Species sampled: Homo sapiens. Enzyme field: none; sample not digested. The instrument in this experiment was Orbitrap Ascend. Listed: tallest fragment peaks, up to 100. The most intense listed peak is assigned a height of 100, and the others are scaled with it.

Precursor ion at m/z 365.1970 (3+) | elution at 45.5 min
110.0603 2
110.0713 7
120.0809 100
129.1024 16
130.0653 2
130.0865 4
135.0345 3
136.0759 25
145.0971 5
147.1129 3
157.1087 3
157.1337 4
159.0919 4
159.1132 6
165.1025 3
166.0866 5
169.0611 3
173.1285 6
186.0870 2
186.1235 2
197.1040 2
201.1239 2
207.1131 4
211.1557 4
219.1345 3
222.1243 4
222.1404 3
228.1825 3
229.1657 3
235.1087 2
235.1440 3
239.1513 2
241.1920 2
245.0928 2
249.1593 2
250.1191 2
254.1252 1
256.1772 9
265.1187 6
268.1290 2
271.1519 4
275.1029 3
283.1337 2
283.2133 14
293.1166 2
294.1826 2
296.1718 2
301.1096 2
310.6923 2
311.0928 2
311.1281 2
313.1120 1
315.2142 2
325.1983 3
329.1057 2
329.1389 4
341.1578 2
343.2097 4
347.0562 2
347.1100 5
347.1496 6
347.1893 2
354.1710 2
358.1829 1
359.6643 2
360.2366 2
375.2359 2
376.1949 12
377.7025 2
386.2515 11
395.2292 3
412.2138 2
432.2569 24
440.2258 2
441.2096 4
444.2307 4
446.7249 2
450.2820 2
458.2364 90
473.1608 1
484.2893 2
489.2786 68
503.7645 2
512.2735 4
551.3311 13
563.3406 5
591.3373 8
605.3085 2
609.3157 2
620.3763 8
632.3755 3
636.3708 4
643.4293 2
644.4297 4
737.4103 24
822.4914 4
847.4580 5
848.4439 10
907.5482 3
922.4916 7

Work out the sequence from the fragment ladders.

Precursor record: m/z 365.1970 | charge 3+ | neutral mass 1092.569 Da.

With water plus a proton (19.018) as the starting point, the y ladder from the C-terminus reads:
y2 219.1345: +200.1167 = a gap that may be L/I + S, or T + V (this step gives no order)
y3 375.2359: +156.1014 = R
y4 432.2569: +57.0210 = G
y5 489.2786: +57.0217 = G
From the last y ion up to MH+: 604.30 = a gap, not read here

b ladder as read from the N-terminus, with a proton (1.007) as the base:
b2 256.1772: +255.1699 = a gap that may be R + V (this step gives no order)
b3 343.2097: +87.0325 = S
b4 458.2364: +115.0267 = D
b5 605.3085: +147.0721 = F

Partial sequence: {255.1699}SDFGGR{200.1167}.

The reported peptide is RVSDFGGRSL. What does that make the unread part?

255.1699: RV, 255.170 by calculation
200.1167: SL, 200.116 by calculation
Its calculated mass is 1092.568 Da, and the precursor gives 1092.569.

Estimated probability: 0.99
Fragment annotation: 219.1345 y2, 375.2359 y3, 432.2569 y4, 489.2786 y5, 376.1949 y7++, 256.1772 b2, 343.2097 b3, 458.2364 b4, 605.3085 b5, 201.1239 y2-H2O, 239.1513 b2-NH3, 120.0809 b2-NH3++, 325.1983 b3-H2O, 440.2258 b4-H2O, 441.2096 b4-NH3, 228.1825 a2, 315.2142 a3, 271.1519 internal GGR, 358.1829 internal GGRS
Probably mixed in: ATGQWTRFK, 3+, precursor 365.53. Ions: 147.1129 y1, 294.1826 y2, 450.2820 y3, 551.3311 y4, 737.4103 y5, 922.4916 y7